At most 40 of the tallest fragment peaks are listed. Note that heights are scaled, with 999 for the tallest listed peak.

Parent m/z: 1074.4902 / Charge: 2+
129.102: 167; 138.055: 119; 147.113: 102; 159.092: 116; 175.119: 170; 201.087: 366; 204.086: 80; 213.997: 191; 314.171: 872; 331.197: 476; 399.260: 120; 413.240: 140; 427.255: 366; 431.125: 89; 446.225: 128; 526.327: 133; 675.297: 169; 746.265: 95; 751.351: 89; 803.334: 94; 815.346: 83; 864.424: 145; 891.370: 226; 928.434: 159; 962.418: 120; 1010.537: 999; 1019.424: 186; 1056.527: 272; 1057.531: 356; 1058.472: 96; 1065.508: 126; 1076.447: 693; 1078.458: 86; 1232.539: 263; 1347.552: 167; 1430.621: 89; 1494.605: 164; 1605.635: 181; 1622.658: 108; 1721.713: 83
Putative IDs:
- AELLVQM(+15.99)DGVGGASENDDPSK (confidence 0.99)
Modified residues: oxidation on M7
Molecular formula: C87H142N24O37S
Share of listed intensity explained: 57%
Species: Mus musculus
Measured neutral mass: 2146.966 Da
Interpreted peaks: 147.11 y(1); 331.20 y(3); 446.23 y(4); 675.30 y(6); 891.37 y(8); 1019.42 y(10); 1076.45 y(11); 1232.54 y(13); 1347.55 y(14); 1494.61 y(15); 1622.66 y(16); 1721.71 y(17); 201.09 b(2); 314.17 b(3); 427.26 b(4); 526.33 b(5); 129.10 y(1)-H2O; 1605.64 y(16)-NH3; 399.26 a(4)

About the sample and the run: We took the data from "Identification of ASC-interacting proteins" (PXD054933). The sample was obtained from Mus musculus. Experimental condition: material: bone marrow-derived macrophages; genotype: Asc knockout; treatment: LPS plus ATP; dose: LPS 500 ng/mL, ATP 5 mM; extract: anti-ASC immunoprecipitation. Digest: trypsin. Precursors were fragmented using HCD; instrument: Q Exactive HF.